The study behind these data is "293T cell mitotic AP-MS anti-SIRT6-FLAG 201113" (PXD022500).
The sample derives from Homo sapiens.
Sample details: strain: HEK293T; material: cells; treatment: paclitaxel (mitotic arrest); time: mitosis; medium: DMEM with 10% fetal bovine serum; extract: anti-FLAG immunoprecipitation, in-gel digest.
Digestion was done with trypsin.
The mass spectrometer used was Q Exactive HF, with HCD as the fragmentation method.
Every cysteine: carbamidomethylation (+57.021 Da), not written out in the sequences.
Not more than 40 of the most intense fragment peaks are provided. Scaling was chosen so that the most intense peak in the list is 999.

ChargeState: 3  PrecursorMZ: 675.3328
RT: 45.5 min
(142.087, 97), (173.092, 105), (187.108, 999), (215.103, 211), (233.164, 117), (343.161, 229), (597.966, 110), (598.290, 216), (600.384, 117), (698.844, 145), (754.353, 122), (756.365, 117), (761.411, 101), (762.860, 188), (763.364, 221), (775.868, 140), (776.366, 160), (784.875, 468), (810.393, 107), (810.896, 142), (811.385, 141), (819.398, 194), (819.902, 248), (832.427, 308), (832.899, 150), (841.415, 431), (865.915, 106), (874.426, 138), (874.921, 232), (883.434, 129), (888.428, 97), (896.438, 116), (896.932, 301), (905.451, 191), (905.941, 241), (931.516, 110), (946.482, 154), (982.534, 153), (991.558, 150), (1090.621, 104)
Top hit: DVQIGDIVTVGECRPLSK, carrying a calcium ion in place of two protons (+37.947 Da) at an undetermined site
Confidence in the match: 0.40
Lower-ranked matches: none in contention
Measured neutral mass: 2022.977 Da
Assigned peaks:
187.108	a2+
215.103	b2+
343.161	b3+
600.384	y5+
756.365	y13++
775.868	y14-H2O++
776.366	y14-NH3++
784.875	y14++
832.899	y15-NH3++
841.415	y15++
896.438	y16-H2O++
896.932	y16-NH3++
905.451	y16++
946.482	y8+